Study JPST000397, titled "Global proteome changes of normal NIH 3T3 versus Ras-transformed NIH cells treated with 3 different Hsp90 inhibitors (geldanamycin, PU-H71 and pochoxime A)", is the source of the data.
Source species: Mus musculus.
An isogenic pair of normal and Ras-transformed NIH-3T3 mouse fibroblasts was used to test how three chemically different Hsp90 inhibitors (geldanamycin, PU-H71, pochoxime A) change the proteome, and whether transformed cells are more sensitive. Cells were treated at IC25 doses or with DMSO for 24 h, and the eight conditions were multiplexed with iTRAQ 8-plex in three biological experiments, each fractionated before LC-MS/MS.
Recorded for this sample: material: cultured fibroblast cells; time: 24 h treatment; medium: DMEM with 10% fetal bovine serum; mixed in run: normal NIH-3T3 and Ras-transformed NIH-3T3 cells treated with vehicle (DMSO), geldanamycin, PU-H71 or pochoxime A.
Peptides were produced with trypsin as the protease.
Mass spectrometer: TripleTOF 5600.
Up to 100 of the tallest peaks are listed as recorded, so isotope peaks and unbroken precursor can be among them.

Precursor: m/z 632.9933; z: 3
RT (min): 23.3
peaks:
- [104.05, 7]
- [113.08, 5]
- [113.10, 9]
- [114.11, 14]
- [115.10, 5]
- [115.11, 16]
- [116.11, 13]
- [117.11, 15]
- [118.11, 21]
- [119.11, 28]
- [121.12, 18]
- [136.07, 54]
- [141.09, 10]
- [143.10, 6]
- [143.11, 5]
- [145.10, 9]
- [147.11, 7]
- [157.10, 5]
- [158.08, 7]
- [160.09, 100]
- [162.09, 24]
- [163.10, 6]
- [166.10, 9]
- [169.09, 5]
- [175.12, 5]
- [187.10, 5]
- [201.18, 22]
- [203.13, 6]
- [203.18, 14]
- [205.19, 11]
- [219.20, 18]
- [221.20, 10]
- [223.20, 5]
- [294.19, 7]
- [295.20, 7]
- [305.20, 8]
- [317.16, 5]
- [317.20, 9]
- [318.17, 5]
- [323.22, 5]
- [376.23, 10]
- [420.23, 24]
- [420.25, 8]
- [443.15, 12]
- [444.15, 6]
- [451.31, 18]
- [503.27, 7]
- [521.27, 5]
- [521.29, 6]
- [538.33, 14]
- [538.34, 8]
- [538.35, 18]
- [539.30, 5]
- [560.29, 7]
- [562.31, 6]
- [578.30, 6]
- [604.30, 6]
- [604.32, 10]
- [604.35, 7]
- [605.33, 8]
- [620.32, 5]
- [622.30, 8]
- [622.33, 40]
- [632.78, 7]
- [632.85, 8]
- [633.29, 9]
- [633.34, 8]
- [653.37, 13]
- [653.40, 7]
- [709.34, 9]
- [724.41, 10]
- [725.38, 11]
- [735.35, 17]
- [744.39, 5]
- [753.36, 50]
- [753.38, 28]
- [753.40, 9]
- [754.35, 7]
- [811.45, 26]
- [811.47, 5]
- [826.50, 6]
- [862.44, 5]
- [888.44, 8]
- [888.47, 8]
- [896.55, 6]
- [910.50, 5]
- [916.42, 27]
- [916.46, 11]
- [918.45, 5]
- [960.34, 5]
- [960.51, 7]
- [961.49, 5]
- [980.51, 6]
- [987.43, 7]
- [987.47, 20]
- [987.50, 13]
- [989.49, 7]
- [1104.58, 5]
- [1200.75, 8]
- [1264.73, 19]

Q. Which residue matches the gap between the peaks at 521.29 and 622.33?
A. The gap comes to 101.04. The residue that fits is threonine (T), residue mass 101.05.

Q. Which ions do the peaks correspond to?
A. 136.07: imm Y, 622.33: b3, 753.38: b4, 119.11: tag reporter, 916.42: b5, 811.45: y5, 420.23: b1, 118.11: tag reporter, 987.47: b6, 538.35: y2, 451.31: y1, 121.12: tag reporter, 735.35: b4-18, 115.11: tag reporter, 117.11: tag reporter, 114.11: tag reporter, 116.11: tag reporter, 653.37: y3, 604.32: b3-18, 724.41: y4, 113.10: tag reporter, 888.44: a5, 605.33: b3-18 13C, 104.05: imm M, 503.27: b2-18, 521.29: b2, 910.50: y6, 115.10: tag reporter

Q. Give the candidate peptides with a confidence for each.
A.
1. [iTRAQ8plex]-DTTMYAVSADSK[iTRAQ8plex] (prob. 99%)

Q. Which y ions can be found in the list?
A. y1, y2, y3, y4, y5 and y6.

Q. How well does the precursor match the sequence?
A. Theoretical m/z 632.9993; mass error -9.4 ppm.

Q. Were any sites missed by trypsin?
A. No.